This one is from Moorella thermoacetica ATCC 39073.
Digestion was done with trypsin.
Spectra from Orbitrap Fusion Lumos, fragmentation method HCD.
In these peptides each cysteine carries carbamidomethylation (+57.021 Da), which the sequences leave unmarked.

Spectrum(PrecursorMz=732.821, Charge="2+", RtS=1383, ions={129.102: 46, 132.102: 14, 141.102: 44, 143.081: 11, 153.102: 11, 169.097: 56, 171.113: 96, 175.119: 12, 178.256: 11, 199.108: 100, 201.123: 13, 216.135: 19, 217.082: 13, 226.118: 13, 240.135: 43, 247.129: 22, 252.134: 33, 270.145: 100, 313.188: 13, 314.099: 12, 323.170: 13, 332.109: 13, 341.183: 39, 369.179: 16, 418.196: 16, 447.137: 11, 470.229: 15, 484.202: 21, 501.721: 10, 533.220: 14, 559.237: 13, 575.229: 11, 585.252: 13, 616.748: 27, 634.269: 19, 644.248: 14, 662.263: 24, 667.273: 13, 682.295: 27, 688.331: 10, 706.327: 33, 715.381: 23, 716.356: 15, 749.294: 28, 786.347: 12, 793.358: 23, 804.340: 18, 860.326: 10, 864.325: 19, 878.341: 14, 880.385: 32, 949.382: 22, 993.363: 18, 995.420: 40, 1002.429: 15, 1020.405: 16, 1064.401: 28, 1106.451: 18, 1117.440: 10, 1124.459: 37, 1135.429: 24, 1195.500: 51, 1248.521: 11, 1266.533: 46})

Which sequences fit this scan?
TPAAEDSSKDTDDI
Est. probability: 99%

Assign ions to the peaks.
{"132.102": "y1", "141.102": "internal-PA-CO", "143.081": "internal-AA", "169.097": "internal-PA", "171.113": "a2", "199.108": "b2", "216.135": "internal-SK", "217.082": "internal-DT", "240.135": "internal-PAA", "247.129": "y2", "252.134": "b3-H2O", "270.145": "b3", "313.188": "a4", "314.099": "internal-EDS-H2O", "323.170": "b4-H2O", "332.109": "internal-EDS", "341.183": "b4", "369.179": "internal-PAAE", "418.196": "internal-DSSK", "447.137": "internal-DTDD", "470.229": "b5", "484.202": "internal-PAAED", "501.721": "b10²⁺", "585.252": "b6", "667.273": "b13²⁺", "682.295": "y13²⁺", "706.327": "y6", "793.358": "y7", "880.385": "y8", "995.420": "y9", "1002.429": "b10", "1106.451": "y10-H2O", "1124.459": "y10", "1195.500": "y11", "1248.521": "y12-H2O", "1266.533": "y12"}

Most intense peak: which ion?
That peak, m/z 270.145, is b3: the first 3 residues (TPA), charge 1+.

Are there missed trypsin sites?
Yes; the enzyme missed 1, after K9.